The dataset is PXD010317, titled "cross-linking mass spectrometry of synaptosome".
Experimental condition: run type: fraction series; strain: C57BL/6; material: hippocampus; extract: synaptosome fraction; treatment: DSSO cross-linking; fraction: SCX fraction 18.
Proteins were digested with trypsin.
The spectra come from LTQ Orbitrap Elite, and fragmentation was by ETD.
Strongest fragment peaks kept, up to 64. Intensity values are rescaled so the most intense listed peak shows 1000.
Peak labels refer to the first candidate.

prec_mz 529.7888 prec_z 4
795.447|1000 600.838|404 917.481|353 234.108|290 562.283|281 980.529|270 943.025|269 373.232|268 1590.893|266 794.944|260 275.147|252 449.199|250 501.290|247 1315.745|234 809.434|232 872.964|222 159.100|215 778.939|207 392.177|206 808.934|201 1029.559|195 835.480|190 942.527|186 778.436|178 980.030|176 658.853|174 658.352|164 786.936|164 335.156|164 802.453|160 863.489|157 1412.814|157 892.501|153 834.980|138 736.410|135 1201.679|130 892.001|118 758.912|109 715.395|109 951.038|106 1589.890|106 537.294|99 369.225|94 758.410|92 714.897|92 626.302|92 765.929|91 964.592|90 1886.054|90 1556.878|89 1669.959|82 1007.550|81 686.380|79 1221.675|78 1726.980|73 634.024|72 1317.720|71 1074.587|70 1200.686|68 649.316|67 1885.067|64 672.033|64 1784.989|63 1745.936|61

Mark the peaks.
159.100 z1 +R | 373.232 z3 +TI | 501.290 z4 +Q | 802.453 z7 +LST | 917.481 z8 +D | 537.294 z9²⁺ +R | 778.436 z14²⁺ | 834.980 z15²⁺ +L | 863.489 z16²⁺ +G | 892.001 z17²⁺ +G | 942.527 z18²⁺ +T | 234.108 c2 +SE | 335.156 c3 +T | 392.177 c4 +G | 449.199 c5 +G | 562.283 c6 +L | 649.316 c7 +S | 600.838 c12²⁺ | 658.352 c13²⁺ +D | 714.897 c14²⁺ +L | 758.410 c15²⁺ +S | 808.934 c16²⁺ +T | 872.964 c17²⁺ +Q | 980.030 c19²⁺ +TI | 1074.587 z9+H | 1412.814 z12+H | 1556.878 z14+H | 1669.959 z15+H | 1726.980 z16+H | 658.853 c13²⁺ iso1 | 715.395 c14²⁺ iso1 | 758.912 c15²⁺ iso1 | 778.939 z14²⁺ iso1 | 809.434 c16²⁺ iso1 | 835.480 z15²⁺ iso1 | 892.501 z17²⁺ iso1 | 943.025 z18²⁺ iso1 | 980.529 c19²⁺ iso1

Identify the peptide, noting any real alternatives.
SETGGLSGKPLRDLSTQTIR (confidence 99%)

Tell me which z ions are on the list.
z1, z3, z4, z7, z8, z9, z14, z15, z16, z17 and z18.

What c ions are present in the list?
c2, c3, c4, c5, c6, c7, c12, c13, c14, c15, c16, c17 and c19.